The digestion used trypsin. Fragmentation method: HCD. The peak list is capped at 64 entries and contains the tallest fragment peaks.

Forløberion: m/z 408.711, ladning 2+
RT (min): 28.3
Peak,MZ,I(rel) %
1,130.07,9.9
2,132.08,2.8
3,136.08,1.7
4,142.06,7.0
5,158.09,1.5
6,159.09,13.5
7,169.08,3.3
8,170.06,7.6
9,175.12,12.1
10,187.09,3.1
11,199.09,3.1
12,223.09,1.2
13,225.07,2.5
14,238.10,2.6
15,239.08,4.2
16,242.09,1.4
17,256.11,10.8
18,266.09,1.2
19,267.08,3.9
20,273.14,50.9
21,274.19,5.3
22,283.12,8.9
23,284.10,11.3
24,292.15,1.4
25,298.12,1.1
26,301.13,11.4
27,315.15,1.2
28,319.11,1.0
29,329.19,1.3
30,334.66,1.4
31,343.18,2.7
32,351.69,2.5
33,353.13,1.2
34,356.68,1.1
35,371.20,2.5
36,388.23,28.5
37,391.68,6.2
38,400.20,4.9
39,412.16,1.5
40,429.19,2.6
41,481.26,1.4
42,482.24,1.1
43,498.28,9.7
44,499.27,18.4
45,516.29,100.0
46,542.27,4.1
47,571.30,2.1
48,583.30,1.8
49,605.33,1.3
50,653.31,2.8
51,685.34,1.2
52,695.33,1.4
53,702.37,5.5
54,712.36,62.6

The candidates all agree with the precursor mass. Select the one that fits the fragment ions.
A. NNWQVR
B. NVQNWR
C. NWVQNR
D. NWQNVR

Result: D, NWQNVR. Counting the matched b and y ions gives 4 for A, 3 for B, 6 for C and 8 for D.

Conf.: firm
Peaks accounted for:
- 158.09: y(1)-NH3
- 159.09: W immonium
- 175.12: y(1)
- 273.14: a(2)
- 274.19: y(2)
- 283.12: b(2)-H2O
- 284.10: b(2)-NH3
- 301.13: b(2)
- 315.15: int WQ
- 343.18: y(5)-NH3²⁺
- 351.69: y(5)²⁺
- 371.20: y(3)-NH3
- 388.23: y(3)
- 400.20: parent-NH3²⁺
- 412.16: b(3)-NH3
- 429.19: b(3)
- 498.28: y(4)-H2O
- 499.27: y(4)-NH3
- 516.29: y(4)
- 685.34: y(5)-NH3
- 702.37: y(5)